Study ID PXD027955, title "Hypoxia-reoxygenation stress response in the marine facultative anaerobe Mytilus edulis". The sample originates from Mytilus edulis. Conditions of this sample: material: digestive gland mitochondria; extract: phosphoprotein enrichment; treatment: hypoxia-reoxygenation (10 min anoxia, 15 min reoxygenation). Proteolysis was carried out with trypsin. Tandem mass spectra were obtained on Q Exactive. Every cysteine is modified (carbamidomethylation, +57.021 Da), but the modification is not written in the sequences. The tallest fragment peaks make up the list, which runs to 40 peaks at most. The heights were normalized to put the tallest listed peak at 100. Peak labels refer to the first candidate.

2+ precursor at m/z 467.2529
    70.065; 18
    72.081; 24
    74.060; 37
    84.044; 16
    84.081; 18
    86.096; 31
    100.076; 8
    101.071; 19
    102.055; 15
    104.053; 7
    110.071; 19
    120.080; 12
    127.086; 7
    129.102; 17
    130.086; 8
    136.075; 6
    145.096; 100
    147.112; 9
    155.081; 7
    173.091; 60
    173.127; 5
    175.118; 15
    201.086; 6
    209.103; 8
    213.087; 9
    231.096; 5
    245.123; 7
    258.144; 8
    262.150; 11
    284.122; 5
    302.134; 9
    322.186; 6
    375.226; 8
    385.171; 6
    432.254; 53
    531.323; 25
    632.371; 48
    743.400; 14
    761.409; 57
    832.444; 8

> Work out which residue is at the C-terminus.
R, that is, arginine.

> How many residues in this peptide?
9 amino acid residues.

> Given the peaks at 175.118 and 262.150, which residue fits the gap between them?
The separation is 87.032, consistent with serine (S) at residue mass 87.032.

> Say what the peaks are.
175.118 = y1 +R, 262.150 = y2 +S, 432.254 = y4 +GI, 531.323 = y5 +V, 632.371 = y6 +T, 761.409 = y7 +E, 832.444 = y8 +A, 173.091 = b2 +TA, 302.134 = b3 +E, 245.123 = y2-NH3, 743.400 = y7-H2O, 155.081 = b2-H2O, 284.122 = b3-H2O, 385.171 = b4-H2O, 74.060 = a1, 145.096 = a2, 201.086 = int AE, 213.087 = int ET-H2O, 231.096 = int ET, 258.144 = int TVG, 72.081 = imm V, 84.044 = imm E-H2O, 86.096 = imm L/I, 102.055 = imm E

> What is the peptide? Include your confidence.
1. TAETVGISR (confidence 0.99)

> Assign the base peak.
That's a2 at m/z 145.096, in other words the first 2 residues (TA), charge 1+, minus CO.

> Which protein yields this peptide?
DNA polymerase subunit gamma-1 (MEDL_34650, A0A8S3SMI3), residues 510 to 518.